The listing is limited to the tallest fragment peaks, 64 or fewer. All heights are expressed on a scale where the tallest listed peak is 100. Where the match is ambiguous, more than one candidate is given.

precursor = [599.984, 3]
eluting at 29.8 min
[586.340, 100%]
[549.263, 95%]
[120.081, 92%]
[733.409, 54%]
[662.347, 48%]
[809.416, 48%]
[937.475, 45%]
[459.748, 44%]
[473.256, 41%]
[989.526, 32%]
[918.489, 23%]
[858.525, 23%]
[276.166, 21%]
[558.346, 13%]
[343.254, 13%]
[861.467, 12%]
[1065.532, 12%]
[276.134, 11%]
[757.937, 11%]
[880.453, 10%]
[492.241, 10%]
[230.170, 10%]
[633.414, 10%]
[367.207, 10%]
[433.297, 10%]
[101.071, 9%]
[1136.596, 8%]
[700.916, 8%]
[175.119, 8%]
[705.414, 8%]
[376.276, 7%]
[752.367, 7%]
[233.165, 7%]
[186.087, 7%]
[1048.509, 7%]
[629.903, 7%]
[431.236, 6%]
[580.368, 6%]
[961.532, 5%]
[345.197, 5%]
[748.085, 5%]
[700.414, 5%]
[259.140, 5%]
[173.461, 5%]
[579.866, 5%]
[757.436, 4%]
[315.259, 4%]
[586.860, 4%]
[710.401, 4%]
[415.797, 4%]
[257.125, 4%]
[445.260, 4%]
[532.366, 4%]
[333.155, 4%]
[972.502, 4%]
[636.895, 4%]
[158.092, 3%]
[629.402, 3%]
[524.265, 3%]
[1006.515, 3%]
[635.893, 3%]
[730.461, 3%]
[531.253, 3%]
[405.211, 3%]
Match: [TMT6plex]-DQLFQGAFLGSETR (very high, 99%)
PTMs: a TMT 6/10/11-plex tag on the N-terminus
Formula: C77[13C]4H125N20[15N]O25
Cleavages seen: 13 of 13
Protein: Schlafen-like protein 1 (SLFNL1, Q499Z3)
Protein positions: 210-223
Organism: Homo sapiens
Peak identities: 101.071 = imm Q | 120.081 = imm F | 158.092 = y1-NH3 | 175.119 = y1 | 186.087 = internal-QG | 230.170 = tag ion | 257.125 = internal-QGA | 259.140 = y2-NH3 | 276.134 = internal-FQ | 276.166 = y2 | 333.155 = internal-FQG | 345.197 = b1 | 405.211 = y3 | 445.260 = a2 | 473.256 = b2 | 492.241 = y4 | 524.265 = y10-H2O++ | 531.253 = y5-H2O | 549.263 = y5 | 558.346 = a3 | 586.340 = b3 | 662.347 = y6 | 705.414 = a4 | 733.409 = b4 | 809.416 = y7 | 861.467 = b5 | 880.453 = y8 | 918.489 = b6 | 937.475 = y9 | 961.532 = a7 | 972.502 = b7-NH3 | 989.526 = b7 | 1048.509 = y10-NH3 | 1065.532 = y10 | 1136.596 = b8

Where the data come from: Derived from Homo sapiens. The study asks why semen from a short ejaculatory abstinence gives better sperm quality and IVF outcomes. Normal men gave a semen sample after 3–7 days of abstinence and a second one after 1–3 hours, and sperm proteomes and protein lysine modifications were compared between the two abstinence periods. The sample: material: sperm from semen; clinical group: normal. The protease here was trypsin. Which instrument and fragmentation? Orbitrap Fusion and HCD.